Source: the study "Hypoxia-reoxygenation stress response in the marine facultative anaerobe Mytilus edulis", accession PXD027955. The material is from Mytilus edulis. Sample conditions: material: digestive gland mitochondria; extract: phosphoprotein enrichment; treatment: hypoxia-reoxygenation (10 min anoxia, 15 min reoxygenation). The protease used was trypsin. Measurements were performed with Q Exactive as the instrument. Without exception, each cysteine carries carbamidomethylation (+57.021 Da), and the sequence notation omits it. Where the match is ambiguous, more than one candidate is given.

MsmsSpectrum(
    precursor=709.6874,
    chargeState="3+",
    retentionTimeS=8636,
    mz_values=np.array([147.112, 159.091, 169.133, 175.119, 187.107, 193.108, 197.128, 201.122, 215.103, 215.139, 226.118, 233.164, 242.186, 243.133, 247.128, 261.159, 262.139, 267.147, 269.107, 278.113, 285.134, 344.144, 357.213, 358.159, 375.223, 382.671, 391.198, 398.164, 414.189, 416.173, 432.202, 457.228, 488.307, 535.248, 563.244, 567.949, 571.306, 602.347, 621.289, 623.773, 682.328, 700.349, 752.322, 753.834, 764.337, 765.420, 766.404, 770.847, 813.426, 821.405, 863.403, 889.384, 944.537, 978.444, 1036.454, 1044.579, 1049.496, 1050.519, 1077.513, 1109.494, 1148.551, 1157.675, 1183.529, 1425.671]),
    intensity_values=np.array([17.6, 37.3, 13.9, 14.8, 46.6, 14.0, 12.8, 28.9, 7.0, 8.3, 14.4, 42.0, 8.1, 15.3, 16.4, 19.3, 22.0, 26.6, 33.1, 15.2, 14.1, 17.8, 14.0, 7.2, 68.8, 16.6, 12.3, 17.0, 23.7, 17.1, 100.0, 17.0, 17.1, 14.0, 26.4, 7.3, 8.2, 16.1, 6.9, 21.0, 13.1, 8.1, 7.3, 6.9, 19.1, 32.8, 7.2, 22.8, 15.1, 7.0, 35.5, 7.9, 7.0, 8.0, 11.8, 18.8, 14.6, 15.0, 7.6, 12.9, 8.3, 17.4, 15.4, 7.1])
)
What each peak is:
| m/z | ion |
|---|---|
| 247.128 | y2 |
| 267.147 | a2 |
| 344.144 | internal EDV |
| 357.213 | y3-H2O |
| 358.159 | internal LED |
| 375.223 | y3 |
| 414.189 | b3-H2O |
| 416.173 | internal FHM |
| 432.202 | b3 |
| 457.228 | internal LEDV |
| 488.307 | y4 |
| 535.248 | a4 |
| 563.244 | b4 |
| 770.847 | b12++ |
| 813.426 | y7-H2O |
| 944.537 | y8 |
| 1036.454 | b8-H2O |
| 1183.529 | b9 |
| 1425.671 | b11 |
Ranked matches:
- FFHMFSKEELEDVIKDI	0.99
Calculated monoisotopic mass: 2126.0394 Da
Mass error: +0.4 ppm
Share of listed intensity explained: 38%
Bond coverage: 8 of 16
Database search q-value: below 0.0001